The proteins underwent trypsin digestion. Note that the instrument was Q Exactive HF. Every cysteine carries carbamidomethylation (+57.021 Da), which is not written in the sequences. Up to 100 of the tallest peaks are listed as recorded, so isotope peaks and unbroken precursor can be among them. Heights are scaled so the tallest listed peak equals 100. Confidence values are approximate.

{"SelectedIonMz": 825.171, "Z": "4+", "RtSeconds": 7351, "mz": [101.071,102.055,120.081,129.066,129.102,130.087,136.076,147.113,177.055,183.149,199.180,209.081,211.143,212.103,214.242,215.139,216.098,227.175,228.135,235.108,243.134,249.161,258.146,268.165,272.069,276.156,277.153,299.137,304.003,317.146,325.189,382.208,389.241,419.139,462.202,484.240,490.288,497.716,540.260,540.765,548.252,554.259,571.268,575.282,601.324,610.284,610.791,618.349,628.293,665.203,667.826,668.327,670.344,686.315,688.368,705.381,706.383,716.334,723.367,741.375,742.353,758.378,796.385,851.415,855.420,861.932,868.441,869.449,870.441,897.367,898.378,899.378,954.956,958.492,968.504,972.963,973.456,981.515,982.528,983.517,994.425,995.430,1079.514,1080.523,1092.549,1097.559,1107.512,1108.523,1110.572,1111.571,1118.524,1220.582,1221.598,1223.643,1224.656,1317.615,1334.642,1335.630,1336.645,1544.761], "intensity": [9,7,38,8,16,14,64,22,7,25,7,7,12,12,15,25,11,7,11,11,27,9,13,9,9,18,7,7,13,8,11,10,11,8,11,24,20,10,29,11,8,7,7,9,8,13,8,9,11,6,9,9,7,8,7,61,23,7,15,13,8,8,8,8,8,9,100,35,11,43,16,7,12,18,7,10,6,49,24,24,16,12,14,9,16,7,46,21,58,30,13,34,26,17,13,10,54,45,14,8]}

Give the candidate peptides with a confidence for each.
YADFREDPILNPLGTDSGLIEIYSQTIEK, probability 99%

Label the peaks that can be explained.
147.113 y1, 276.156 y2, 389.241 y3, 490.288 y4, 618.349 y5, 705.381 y6, 868.441 y7, 981.515 y8, 1110.572 y9, 1223.643 y10, 983.517 y26+++, 235.108 b2, 897.367 b7, 994.425 b8, 497.716 b8++, 1107.512 b9, 554.259 b9++, 1220.582 b10, 1334.642 b11, 667.826 b11++, 1544.761 b13, 129.102 y1-H2O, 130.087 y1-NH3, 258.146 y2-H2O, 601.324 y5-NH3, 851.415 y7-NH3, 1092.549 y9-H2O, 688.368 y12-H2O++, 1317.615 b11-NH3, 972.963 b18-NH3++, 1079.514 a9, 183.149 internal-PI-CO, 199.180 internal-IL-CO, 211.143 internal-PI, 212.103 internal-NP, 215.139 internal-TI, 216.098 internal-SQ, 227.175 internal-IL, 228.135 internal-LN, 243.134 internal-IE, 249.161 internal-IY-CO, 268.165 internal-PLG, 277.153 internal-IY, 299.137 internal-SQT-H2O, 317.146 internal-SQT, 325.189 internal-LNP, 382.208 internal-NPLG, 484.240 internal-PLGTD, 101.071 immonium Q, 102.055 immonium E, 120.081 immonium F, 136.076 immonium Y, 668.327 b11++ 13C, 706.383 y6 13C, 869.449 y7 13C, 898.378 b7 13C, 899.378 b7 13C2, 995.430 b8 13C, 1080.523 a9 13C, 1108.523 b9 13C, 1111.571 y9 13C, 1224.656 y10 13C

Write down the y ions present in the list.
y1, y2, y3, y4, y5, y6, y7, y8, y9, y10 and y26.